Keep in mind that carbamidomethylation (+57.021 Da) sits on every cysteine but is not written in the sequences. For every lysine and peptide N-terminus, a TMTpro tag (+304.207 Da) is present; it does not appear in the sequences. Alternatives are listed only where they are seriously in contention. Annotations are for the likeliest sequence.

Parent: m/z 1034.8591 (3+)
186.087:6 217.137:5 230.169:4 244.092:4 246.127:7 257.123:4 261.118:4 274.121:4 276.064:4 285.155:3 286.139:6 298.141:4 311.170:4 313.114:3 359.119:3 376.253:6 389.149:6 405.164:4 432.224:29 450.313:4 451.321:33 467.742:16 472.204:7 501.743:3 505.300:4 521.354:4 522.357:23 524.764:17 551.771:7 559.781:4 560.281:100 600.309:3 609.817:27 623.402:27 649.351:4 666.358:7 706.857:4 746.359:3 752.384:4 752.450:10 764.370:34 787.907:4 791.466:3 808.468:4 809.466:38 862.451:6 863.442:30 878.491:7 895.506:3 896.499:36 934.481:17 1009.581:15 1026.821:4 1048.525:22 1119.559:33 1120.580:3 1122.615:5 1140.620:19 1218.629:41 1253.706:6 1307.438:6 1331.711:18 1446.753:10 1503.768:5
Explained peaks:
y_1	451.321
y_2	522.357
y_3	623.402
y_4	752.450
y_5	809.466
y_6	896.499
y_7	1009.581
y_8	1140.620
y_9	1253.706
y_19++	1120.580
b_1	376.253
b_2	505.300
b_4	649.351
b_5	764.370
b_6	863.442
b_7	934.481
b_8	1048.525
b_9	1119.559
b_10	1218.629
b_11	1331.711
b_12	1446.753
b_13	1503.768
y_5-H2O	791.466
y_6-H2O	878.491
y_8-H2O	1122.615
b_5-H2O	746.359
AN internal	186.087
DGA internal	244.092
CI-CO internal	246.127
ANA internal	257.123
CI internal	274.121
DC internal	276.064
VAN internal	285.155
DVA internal	286.139
DGAD internal	359.119
DCI internal	389.149
CIM internal	405.164
Sequences that fit:
  AEGSDVANAVLDGADCIMLSGETAK: 99%
Mods: only the fixed ones; Intensity explained: 64%; Cleavages seen: 21 of 24; Taxon: Homo sapiens; Observed mass: 3101.555 Da; Residues the ladder does not order: G3-S4, A14-C16

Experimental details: This sample is of Homo sapiens origin. Experimental condition: run type: fraction series; material: spinal cord tissue; extract: high-pH reversed-phase peptide fraction; fraction: 62. Peptides were generated by digestion with trypsin. The mass spectrometer used was Orbitrap Astral, with HCD as the fragmentation method.